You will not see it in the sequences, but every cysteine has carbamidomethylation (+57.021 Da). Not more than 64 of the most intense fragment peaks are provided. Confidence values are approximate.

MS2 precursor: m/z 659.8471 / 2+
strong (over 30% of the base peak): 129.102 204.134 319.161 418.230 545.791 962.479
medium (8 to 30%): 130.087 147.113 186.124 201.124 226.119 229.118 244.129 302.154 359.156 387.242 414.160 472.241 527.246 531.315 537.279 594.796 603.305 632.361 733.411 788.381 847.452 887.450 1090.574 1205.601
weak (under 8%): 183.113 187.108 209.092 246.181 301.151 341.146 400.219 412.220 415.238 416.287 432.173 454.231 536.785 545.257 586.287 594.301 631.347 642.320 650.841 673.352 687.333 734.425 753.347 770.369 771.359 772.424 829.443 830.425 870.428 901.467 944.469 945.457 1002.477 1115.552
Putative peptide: IDKDNTTIVDGK
ID confidence: high, 99%
Modified residues: none; Formula: C55H95N15O22; Monoisotopic mass: 1317.6776 Da; Matched intensity: 81%; Backbone bonds with an ion: 11 of 11; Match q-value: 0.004; Taxon: Helicobacter cinaedi; Measured neutral mass: 1317.680 Da; Order not fixed by the main ion series: none
Matched peaks: 129.10 y1-18; 204.13 y2; 319.16 y3; 962.48 y9; 545.79 y10^2; 418.23 y4; 847.45 y8; 603.31 y11^2; 244.13 int DK; 632.36 y6; 147.11 y1; 472.24 b4; 531.32 y5; 733.41 y7; 186.12 y2-18; 1090.57 y10; 130.09 y1-17; 1205.60 y11; 201.12 a2; 788.38 b7; 359.16 int DKD; 537.28 y10-17^2; 229.12 b2; 594.80 y11-17^2; 301.15 y3-18; 901.47 b8; 770.37 b7-18; 454.23 b4-18; 400.22 y4-18; 586.29 b5; 944.47 y9-18; 650.84 parent-18^2; 945.46 y9-17; 594.30 y11-18^2; 1115.55 b10; 187.11 y2-17; 536.79 y10-18^2; 830.43 y8-17; 432.17 int DNTT; 687.33 b6; 771.36 b7-17; 829.44 y8-18

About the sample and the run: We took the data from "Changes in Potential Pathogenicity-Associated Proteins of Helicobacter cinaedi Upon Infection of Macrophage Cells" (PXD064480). The sample analysed here came from Helicobacter cinaedi CCUG 18818 = ATCC BAA-847. Experimental condition: strain: ATCC BAA-847. Protease used: trypsin. The spectra were recorded on Q Exactive HF.